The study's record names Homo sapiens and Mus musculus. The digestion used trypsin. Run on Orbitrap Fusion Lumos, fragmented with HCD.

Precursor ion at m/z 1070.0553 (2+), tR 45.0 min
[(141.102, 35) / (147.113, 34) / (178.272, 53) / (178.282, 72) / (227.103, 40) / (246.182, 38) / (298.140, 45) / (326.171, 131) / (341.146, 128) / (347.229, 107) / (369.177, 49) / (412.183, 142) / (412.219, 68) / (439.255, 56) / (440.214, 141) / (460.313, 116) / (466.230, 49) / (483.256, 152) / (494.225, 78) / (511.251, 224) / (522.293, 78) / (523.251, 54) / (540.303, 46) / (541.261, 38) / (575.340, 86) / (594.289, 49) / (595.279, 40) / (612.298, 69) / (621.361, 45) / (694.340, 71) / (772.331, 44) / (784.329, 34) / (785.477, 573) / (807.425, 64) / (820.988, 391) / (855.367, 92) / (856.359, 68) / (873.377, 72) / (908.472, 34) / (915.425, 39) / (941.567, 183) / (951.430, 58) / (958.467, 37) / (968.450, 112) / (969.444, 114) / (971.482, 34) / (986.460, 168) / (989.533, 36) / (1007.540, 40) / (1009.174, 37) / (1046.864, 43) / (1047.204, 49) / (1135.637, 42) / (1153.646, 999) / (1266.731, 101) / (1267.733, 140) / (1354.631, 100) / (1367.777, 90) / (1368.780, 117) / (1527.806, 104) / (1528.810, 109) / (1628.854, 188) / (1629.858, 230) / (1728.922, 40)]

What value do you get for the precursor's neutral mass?
That works out to 2138.096 Da: (m/z − 1.00728) × 2.

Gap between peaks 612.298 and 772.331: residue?
A difference of 160.033 is observed; it matches cysteine (C) with carbamidomethylation, residue mass 160.031.

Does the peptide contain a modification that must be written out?
Yes. Present: carbamidomethylation on C7.

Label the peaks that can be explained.
a2 141.102 | y1 147.113 | int PE 227.103 | y2 246.182 | b3 298.140 | int IPD 326.171 | int PEN 341.146 | y3 347.229 | int PDGV 369.177 | b4 412.183 | int PIDI 439.255 | int PENV 440.214 | y4 460.313 | int PDGVP 466.230 | a5 483.256 | b5-NH3 494.225 | b5 511.251 | int PIDIT 540.303 | int PENVT 541.261 | y5 575.340 | b6-H2O 594.289 | b6 612.298 | b7 772.331 | y7 785.477 | b8-H2O 855.367 | b8 873.377 | y9 941.567 | a9 958.467 | b9-H2O 968.450 | b9 986.460 | y11-H2O 1135.637 | y11 1153.646 | y12 1266.731 | y12 13C 1267.733 | b13 1354.631 | y13 1367.777 | y13 13C 1368.780 | y14 1527.806 | y14 13C 1528.810 | y15 1628.854 | y15 13C 1629.858

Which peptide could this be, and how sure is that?
APENVTC[Carbamidomethyl]TIPDGVPIDITVK
Estimated probability: 0.99
Close rivals: none close

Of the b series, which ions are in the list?
b3, b4, b5, b6, b7, b8, b9 and b13.